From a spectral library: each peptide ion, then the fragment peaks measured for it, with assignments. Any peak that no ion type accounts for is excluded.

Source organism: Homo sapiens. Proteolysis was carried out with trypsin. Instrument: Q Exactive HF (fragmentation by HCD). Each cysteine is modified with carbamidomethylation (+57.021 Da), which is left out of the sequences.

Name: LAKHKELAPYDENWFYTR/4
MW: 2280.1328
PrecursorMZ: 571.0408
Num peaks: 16
159.092 96 immonium W
175.119 20 y1
276.167 17 y2
376.151 20 int(PYD)
432.272 8 b4-H2O
439.229 100 y3
446.271 13 b8^2
586.299 75 y4
633.846 12 b11^2
634.343 17 b11^2 isotope
698.364 14 b12^2
707.411 9 b6
755.383 29 b13^2
772.375 22 y5
848.433 9 b14^2
891.537 21 b8
Estimated probability: 0.99

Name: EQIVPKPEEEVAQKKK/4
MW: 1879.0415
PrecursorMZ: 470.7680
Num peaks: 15
147.113 7 y1
230.114 22 a2
240.098 37 b2-H2O
258.108 9 b2
275.209 6 y2
343.198 9 a3
353.182 26 b3-H2O
485.185 6 int(PEEE)
584.324 15 y10-H2O^2
593.329 100 y10^2
602.400 15 y5
657.377 11 y11^2
705.902 34 y12^2
959.547 6 y8
1185.654 18 y10
Estimated probability: 0.99

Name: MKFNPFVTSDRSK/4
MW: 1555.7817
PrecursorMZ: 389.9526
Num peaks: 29
120.081 100 immonium F
129.102 25 y1-H2O
173.129 20 int(VT-CO)
201.125 11 int(VT)
217.135 36 int(PF-CO)
219.149 27 int(FV-CO)
245.129 11 int(PF)
247.143 6 int(FV)
260.143 5 b2
262.120 4 int(FN)
296.656 9 y5^2
301.143 6 b5-NH3^2
346.186 23 y9^3
347.180 41 y6^2
396.714 34 y7^2
407.210 6 b3
461.246 4 y8-H2O^2
470.246 15 y8^2
487.266 7 y4-H2O
504.226 15 b4-NH3
518.773 7 y9^2
521.253 15 b4
574.294 6 y5-H2O
575.281 5 y5-NH3
592.305 60 y5
618.310 9 b5
675.339 7 y6-H2O
693.353 87 y6
792.423 13 y7
Estimated probability: 0.99

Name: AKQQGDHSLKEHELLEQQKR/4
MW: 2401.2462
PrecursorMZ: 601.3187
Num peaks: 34
175.119 46 y1
183.113 11 b2-NH3
200.140 49 b2
328.197 21 b3
335.689 10 y5-H2O^2
383.186 19 b7^2
426.699 11 b8^2
431.272 18 y3
496.909 23 b13^3
534.604 29 b14^3
547.282 28 b10^2
559.333 55 y4
583.561 29 y19^4
583.808 28 y19^4 isotope
590.828 20 y9^2
592.330 46 y14^3
596.813 39 p-H2O^4
597.069 48 p-NH3^4
628.300 25 b6
680.339 18 b12^2
688.376 100 y5
692.358 22 y17^3
719.389 24 y11^2
735.039 22 y18^3
735.375 43 y18^3 isotope
775.931 25 y12^2
801.460 81 y6
819.449 27 y13^2
819.951 31 y13^2 isotope
887.976 13 y14^2
914.538 43 y7
922.477 10 b16^2
974.000 13 y16^2
1043.579 26 y8
Estimated probability: 0.99